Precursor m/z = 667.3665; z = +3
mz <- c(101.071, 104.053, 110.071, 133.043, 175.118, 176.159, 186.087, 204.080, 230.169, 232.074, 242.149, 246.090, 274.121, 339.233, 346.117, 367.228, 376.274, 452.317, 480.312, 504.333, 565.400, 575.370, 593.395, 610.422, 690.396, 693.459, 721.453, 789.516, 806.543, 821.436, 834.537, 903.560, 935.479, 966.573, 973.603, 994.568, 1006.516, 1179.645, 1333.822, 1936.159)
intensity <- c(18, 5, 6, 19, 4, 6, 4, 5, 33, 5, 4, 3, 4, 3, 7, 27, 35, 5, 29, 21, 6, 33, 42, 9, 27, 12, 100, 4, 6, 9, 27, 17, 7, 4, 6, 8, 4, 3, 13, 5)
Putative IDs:
- (tmt)-HILQIC(cam)ANMDAQK(tmt) (0.99)
Elemental formula: C80[13C]8H148N22[15N]2O24S2 | Calculated mass: 1999.0749 Da | Matched intensity: 89% | Bond coverage: 12 of 12 | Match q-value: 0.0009 | Order not fixed by the main ion series: none
Annotation:
| m/z | ion |
|---|---|
| 376.274 | y1+ |
| 504.333 | y2+ |
| 575.370 | y3+ |
| 690.396 | y4+ |
| 821.436 | y5+ |
| 935.479 | y6+ |
| 1006.516 | y7+ |
| 367.228 | b1+ |
| 480.312 | b2+ |
| 593.395 | b3+ |
| 721.453 | b4+ |
| 834.537 | b5+ |
| 994.568 | b6+ |
| 1179.645 | b8+ |
| 339.233 | a1+ |
| 452.317 | a2+ |
| 565.400 | a3+ |
| 693.459 | a4+ |
| 806.543 | a5+ |
| 966.573 | a6+ |
| 186.087 | int AN |
| 204.080 | int C(cam)A-CO |
| 232.074 | int C(cam)A |
| 242.149 | int LQ |
| 246.090 | int NM |
| 274.121 | int IC(cam) |
| 346.117 | int C(cam)AN |
| 101.071 | imm Q |
| 104.053 | imm M |
| 110.071 | imm H |
| 133.043 | imm C(cam) |
| 230.169 | tag ion |

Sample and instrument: Species sampled: Nematostella vectensis. Sample details: material: decellularized mesoglea (extracellular matrix). Cleavage enzyme: trypsin. Recorded on Q Exactive.